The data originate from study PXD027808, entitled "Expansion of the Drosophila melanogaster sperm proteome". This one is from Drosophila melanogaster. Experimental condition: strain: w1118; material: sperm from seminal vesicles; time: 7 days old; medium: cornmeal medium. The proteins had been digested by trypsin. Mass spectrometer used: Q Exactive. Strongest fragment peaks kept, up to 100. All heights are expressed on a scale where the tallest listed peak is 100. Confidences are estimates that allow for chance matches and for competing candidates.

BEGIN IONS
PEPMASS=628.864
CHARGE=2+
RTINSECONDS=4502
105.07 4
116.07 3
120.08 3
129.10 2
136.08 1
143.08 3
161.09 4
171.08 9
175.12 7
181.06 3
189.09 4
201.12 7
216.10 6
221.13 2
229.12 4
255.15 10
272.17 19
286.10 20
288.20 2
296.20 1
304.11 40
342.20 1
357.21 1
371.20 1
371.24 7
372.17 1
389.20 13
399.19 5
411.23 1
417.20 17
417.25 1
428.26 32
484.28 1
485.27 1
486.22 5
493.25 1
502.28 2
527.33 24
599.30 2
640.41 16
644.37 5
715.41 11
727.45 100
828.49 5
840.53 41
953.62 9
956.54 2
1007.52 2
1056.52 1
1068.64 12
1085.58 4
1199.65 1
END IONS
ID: STDLISLVGVPR, firm
Modified residues: none
Monoisotopic mass: 1255.7136 Da
Explained intensity: 84%
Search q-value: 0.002
Measured neutral mass: 1255.713 Da
Fragment assignments: 175.12 y1, 272.17 y2, 371.24 y3, 428.26 y4, 527.33 y5, 640.41 y6, 727.45 y7, 840.53 y8, 953.62 y9, 1068.64 y10, 189.09 b2, 304.11 b3, 417.20 b4, 255.15 y2-NH3, 171.08 b2-H2O, 286.10 b3-H2O, 399.19 b4-H2O, 599.30 b6-H2O, 161.09 a2, 389.20 a4, 201.12 internal-IS, 229.12 internal-DL, 342.20 internal-DLI, 357.21 internal-SLVG